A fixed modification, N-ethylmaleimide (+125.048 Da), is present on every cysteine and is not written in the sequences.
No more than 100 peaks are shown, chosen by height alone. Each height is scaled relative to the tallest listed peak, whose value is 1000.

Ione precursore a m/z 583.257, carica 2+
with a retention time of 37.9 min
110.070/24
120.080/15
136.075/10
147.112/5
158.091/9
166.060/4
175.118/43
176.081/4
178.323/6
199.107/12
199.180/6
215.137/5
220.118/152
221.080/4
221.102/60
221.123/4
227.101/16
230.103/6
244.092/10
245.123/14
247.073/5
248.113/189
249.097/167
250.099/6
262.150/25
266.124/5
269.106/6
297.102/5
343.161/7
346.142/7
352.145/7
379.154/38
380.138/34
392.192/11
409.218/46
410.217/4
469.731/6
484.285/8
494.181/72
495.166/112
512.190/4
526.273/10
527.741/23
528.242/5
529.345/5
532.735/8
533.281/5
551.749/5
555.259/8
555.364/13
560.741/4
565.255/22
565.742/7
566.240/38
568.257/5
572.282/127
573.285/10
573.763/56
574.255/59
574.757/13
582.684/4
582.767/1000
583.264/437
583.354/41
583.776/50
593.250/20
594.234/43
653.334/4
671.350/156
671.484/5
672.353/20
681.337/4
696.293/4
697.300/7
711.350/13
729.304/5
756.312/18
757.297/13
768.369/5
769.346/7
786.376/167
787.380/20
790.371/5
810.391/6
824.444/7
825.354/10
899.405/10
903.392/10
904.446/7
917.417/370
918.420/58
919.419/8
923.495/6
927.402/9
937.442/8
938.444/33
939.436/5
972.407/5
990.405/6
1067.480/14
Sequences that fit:
1. (pyro)-QHMDVYFSR [firm, 99%]
PTMs: cyclisation to pyroglutamate on the N-terminus
Theoretical neutral mass: 1164.5022 Da
Share of listed intensity explained: 43%
Bonds covered: 8 of 8
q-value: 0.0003
Observed mass: 1164.499 Da
Fragment annotation: 110.070 = immonium H | 120.080 = immonium F | 136.075 = immonium Y | 158.091 = y1-NH3 | 175.118 = y1 | 221.102 = a2 | 245.123 = y2-NH3 | 247.073 = int. MD | 249.097 = b2 | 250.099 = b2 isotope | 262.150 = y2 | 269.106 = int. HM | 346.142 = int. MDV | 352.145 = a3 | 379.154 = b6^2+ | 380.138 = b3 | 392.192 = y3-NH3 | 409.218 = y3 | 495.166 = b4 | 527.741 = y8^2+ | 528.242 = y8^2+ isotope | 555.259 = y4-NH3 | 566.240 = a5 | 572.282 = y4 | 573.285 = y4 isotope | 574.255 = prec-H2O^2+ | 574.757 = prec-H2O^2+ isotope | 594.234 = b5 | 653.334 = y5-H2O | 671.350 = y5 | 672.353 = y5 isotope | 729.304 = a6 | 757.297 = b6 | 768.369 = y6-H2O | 769.346 = y6-NH3 | 786.376 = y6 | 787.380 = y6 isotope | 899.405 = y7-H2O | 917.417 = y7 | 918.420 = y7 isotope | 919.419 = y7 2nd isotope

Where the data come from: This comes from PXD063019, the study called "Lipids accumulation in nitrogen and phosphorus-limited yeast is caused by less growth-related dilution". Species listed for the study: Yarrowia lipolytica and Rhodotorula toruloides. Experimental condition: strain: IFO0880; material: cells; method: label-free data-dependent acquisition, Orbitrap Fusion Lumos. The protease used was trypsin. The fragmentation method was HCD.